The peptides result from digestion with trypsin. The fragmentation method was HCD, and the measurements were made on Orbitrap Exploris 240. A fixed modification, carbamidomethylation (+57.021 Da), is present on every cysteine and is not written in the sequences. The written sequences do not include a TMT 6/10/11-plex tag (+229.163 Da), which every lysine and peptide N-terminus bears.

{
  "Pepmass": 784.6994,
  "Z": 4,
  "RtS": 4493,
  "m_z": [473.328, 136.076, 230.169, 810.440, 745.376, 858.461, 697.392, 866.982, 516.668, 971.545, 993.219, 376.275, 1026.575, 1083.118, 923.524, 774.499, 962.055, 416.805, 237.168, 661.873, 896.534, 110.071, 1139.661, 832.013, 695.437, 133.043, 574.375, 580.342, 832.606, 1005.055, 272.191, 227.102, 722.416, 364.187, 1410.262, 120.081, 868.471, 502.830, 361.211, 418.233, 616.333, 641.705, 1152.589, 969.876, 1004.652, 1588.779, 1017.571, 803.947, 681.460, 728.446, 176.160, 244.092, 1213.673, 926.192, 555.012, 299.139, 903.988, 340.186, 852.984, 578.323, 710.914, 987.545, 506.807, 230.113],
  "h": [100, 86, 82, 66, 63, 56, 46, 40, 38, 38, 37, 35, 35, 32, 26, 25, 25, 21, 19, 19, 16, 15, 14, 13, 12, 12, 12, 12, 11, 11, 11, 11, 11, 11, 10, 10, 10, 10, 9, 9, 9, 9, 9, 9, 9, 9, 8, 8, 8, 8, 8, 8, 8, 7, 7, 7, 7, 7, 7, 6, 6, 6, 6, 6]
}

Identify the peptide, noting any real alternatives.
MGPTELLIEMEDWKGDKVK
Confidence: strong

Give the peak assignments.
cleaved tag	230.169
b1	361.211
y1	376.275
y3²⁺	416.805
b2	418.233
y5²⁺	502.830
y7³⁺	516.668
y8³⁺	555.012
b4	616.333
y10³⁺	641.705
y6²⁺	681.460
y12³⁺	722.416
b5	745.376
y7²⁺	774.499
y8²⁺	832.013
y3	832.606
b6	858.461
y9²⁺	896.534
y10²⁺	962.055
b7	971.545
y5	1004.652
y11-H2O²⁺	1017.571
y11²⁺	1026.575
y12²⁺	1083.118
y13²⁺	1139.661
b16²⁺	1152.589
b9	1213.673
b12	1588.779

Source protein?
Fibrinogen beta chain (Fgb, Q8K0E8), residues 325 to 343.

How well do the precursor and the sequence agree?
Theory gives m/z 784.6956; the error is then +4.9 ppm.